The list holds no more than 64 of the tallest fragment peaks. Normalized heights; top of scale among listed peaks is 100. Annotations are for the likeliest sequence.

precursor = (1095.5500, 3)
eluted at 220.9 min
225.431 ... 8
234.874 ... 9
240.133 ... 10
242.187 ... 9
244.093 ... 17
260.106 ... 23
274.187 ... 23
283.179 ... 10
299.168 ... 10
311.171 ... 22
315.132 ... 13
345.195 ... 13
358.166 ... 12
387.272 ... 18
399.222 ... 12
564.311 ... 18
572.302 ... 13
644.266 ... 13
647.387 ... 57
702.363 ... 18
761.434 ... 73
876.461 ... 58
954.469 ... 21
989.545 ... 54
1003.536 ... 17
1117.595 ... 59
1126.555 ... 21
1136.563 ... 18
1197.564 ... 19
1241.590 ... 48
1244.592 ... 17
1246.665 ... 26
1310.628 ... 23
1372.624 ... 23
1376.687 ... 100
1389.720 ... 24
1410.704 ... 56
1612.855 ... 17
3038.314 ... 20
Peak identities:
- y2, 274.187
- y3, 387.272
- y5, 647.387
- y6, 761.434
- y7, 876.461
- y8, 989.545
- y9, 1117.595
- y11, 1376.687
- b2, 244.093
- b3, 315.132
- b12, 1310.628
- b18 2+, 954.469
- LK internal, 242.187
- MQ internal, 260.106
Candidate sequences:
- NEANDPALKDELLAEANVMQQLDNPYIVR isolated at M+1 (0.90)
Mods: none; Formula: C141H227N39O49S; Intensity explained: 54%; Bonds covered: 11 of 28; Protein's organism: Homo sapiens; Neutral mass: 3283.628 Da (M+1 peak); Residues whose order the peaks leave open: N1-E2, N4-L12, L13-V18, M19-Q20, P25-Y26, V28-R29

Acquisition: The material is from Homo sapiens. The sample: material: colon mucosa biopsy (sigmoid); clinical group: healthy control; method: nanoLC C18, Q Exactive Plus, positive DDA, label-free. Cleaved with trypsin. These are HCD spectra.